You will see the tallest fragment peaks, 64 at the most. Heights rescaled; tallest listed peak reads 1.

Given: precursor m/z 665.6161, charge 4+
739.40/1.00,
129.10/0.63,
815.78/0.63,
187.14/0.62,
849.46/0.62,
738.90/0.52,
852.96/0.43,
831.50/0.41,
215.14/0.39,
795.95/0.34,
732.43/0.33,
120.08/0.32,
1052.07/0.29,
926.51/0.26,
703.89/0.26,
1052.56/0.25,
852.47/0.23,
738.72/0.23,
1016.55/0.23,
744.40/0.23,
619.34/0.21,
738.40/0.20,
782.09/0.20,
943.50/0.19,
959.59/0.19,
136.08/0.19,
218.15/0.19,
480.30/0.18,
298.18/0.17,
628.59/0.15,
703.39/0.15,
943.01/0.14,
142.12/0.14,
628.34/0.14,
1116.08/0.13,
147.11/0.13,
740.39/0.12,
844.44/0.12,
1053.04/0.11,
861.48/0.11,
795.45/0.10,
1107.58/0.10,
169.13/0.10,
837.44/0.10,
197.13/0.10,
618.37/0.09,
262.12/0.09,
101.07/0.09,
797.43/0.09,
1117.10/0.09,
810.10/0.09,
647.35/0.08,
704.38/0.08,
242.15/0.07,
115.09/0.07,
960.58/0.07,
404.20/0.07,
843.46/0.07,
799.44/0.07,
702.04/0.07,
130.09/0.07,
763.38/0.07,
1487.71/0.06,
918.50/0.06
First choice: ITTLQAFYKNEDYLKVLSNSIAK (high)
Mods: none
Chemical formula: C122H195N29O37
Calculated mass: 2658.4269 Da
Precursor mass error: +3.2 ppm
Share of listed intensity explained: 61%
Bonds covered: 17 of 22
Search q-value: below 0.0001
Protein: Ferrochelatase (hemH, F0R9N5)
Location: 151-173
Ions assigned:
739.40/1.00 (unknown),
129.10/0.63 (y1-H2O+),
815.78/0.63 (y21+++),
187.14/0.62 (a2+),
849.46/0.62 (y22+++),
738.90/0.52 (unknown),
852.96/0.43 (y15-NH3++),
831.50/0.41 (y8+),
215.14/0.39 (b2+),
795.95/0.34 (unknown),
732.43/0.33 (y7+),
120.08/0.32 (F immonium),
1052.07/0.29 (y18++),
926.51/0.26 (unknown),
703.89/0.26 (unknown),
1052.56/0.25 (unknown),
852.47/0.23 (y15-H2O++),
738.72/0.23 (unknown),
1016.55/0.23 (y17++),
744.40/0.23 (y19+++),
619.34/0.21 (y6+),
738.40/0.20 (unknown),
782.09/0.20 (y20+++),
943.50/0.19 (y16++ M+1),
959.59/0.19 (y9+),
136.08/0.19 (Y immonium),
218.15/0.19 (y2+),
480.30/0.18 (y9++),
298.18/0.17 (b3-H2O+),
628.59/0.15 (unknown),
703.39/0.15 (unknown),
943.01/0.14 (y16++),
142.12/0.14 (unknown),
628.34/0.14 (unknown),
1116.08/0.13 (y19++),
147.11/0.13 (y1+),
740.39/0.12 (y13++),
844.44/0.12 (unknown),
1053.04/0.11 (unknown),
861.48/0.11 (y15++),
795.45/0.10 (unknown),
1107.58/0.10 (y19-NH3++),
169.13/0.10 (unknown),
837.44/0.10 (unknown),
197.13/0.10 (b2-H2O+),
618.37/0.09 (y11++),
262.12/0.09 (unknown),
101.07/0.09 (Q immonium),
797.43/0.09 (y14++),
1117.10/0.09 (unknown),
810.10/0.09 (unknown),
647.35/0.08 (unknown),
704.38/0.08 (unknown),
242.15/0.07 (internal LQ),
115.09/0.07 (unknown),
960.58/0.07 (unknown),
404.20/0.07 (unknown),
843.46/0.07 (unknown),
799.44/0.07 (unknown),
702.04/0.07 (unknown),
130.09/0.07 (y1-NH3+),
763.38/0.07 (unknown),
1487.71/0.06 (unknown),
918.50/0.06 (unknown)

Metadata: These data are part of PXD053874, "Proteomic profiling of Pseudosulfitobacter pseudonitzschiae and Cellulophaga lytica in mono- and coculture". The study's record names Cellulophaga lytica and Pseudosulfitobacter pseudonitzschiae. Sample details: material: cells from agar colonies; medium: RMAR agar (1.2% agar). The digesting enzyme was trypsin. Fragmentation by HCD; spectra measured on Orbitrap Exploris 480.